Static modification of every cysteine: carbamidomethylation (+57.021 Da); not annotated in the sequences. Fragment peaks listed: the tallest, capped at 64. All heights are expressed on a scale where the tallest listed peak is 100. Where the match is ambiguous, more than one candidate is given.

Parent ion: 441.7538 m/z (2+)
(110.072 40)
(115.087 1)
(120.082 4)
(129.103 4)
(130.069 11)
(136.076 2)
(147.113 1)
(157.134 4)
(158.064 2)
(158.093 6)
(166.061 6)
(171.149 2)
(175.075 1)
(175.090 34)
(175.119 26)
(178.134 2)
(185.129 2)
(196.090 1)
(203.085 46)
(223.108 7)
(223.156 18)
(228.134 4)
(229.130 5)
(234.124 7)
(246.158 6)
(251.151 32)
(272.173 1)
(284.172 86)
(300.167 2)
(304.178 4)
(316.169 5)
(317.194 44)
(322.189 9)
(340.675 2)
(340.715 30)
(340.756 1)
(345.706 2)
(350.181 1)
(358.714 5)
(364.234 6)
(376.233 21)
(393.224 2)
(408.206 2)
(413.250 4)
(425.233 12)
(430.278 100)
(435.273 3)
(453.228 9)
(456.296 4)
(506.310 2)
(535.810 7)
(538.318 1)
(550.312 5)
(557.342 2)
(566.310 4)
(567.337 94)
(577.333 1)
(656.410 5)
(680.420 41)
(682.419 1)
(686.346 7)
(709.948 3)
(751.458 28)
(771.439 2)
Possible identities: {"MALHLAAR": "near certain, 99%"}
Mods: none
Chemical formula: C38H67N13O9S
Bonds covered: 7 of 7
From protein: Neurogenic locus notch homolog protein 2 (NOTCH2, Q04721)
Position in protein: 1879-1886
Neutral mass: 881.493 Da
Peak identities: H immonium 110.072 | AL-CO internal 157.134 | y1-NH3+ 158.093 | a2+ 175.090 | y1+ 175.119 | AL internal 185.129 | b2+ 203.085 | LH-CO internal 223.156 | y2-NH3+ 229.130 | y2+ 246.158 | LH internal 251.151 | y5++ 284.172 | y3-NH3+ 300.167 | b3+ 316.169 | y3+ 317.194 | ALH internal 322.189 | y6++ 340.715 | LHL internal 364.234 | y7++ 376.233 | HLAA internal 393.224 | y4-NH3+ 413.250 | a4+ 425.233 | y4+ 430.278 | ALHL internal 435.273 | b4+ 453.228 | a5+ 538.318 | y5-NH3+ 550.312 | b5+ 566.310 | y5+ 567.337 | y6+ 680.420 | y7+ 751.458

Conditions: The material is from Homo sapiens. For these spectra the fragmentation method was HCD.